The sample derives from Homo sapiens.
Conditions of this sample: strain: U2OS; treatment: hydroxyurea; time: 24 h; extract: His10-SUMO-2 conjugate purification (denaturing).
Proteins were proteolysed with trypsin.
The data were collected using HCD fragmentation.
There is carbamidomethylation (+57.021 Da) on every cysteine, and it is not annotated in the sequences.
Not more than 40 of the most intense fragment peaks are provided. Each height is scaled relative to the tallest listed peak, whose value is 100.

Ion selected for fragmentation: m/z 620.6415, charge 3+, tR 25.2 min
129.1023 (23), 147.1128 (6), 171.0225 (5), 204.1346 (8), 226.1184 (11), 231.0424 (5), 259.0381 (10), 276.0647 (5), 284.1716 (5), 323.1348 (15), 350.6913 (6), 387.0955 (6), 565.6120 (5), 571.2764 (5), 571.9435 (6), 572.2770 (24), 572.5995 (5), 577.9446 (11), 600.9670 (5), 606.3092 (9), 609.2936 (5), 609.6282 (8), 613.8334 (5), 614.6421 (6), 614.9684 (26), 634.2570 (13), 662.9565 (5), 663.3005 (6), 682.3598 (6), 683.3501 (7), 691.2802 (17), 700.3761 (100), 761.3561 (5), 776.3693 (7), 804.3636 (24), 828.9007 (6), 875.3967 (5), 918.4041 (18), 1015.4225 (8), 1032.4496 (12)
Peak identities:
y1-H2O	129.10
y1	147.11
y2	204.13
internal PQ	226.12
y6^2+	350.69
y11^2+	613.83
precursor-H2O^3+	614.64
precursor-NH3^3+	614.97
b5	634.26
y6-H2O	682.36
y6-NH3	683.35
b6	691.28
y6	700.38
a7	776.37
b7	804.36
b14^2+	828.90
b8	918.40
b9-NH3	1015.42
b9	1032.45
Sequences that fit:
1. (carb)-GFRDDGLNNKPQRDGK (99%)
Mods: carbamylation on the N-terminus
Monoisotopic mass: 1858.9034 Da
Mass error: -0.4 ppm
Backbone bonds with an ion: 8 of 15
Organism: Homo sapiens
Measured neutral mass: 1858.903 Da
Residues whose order the peaks leave open: G1-D5, P11-D14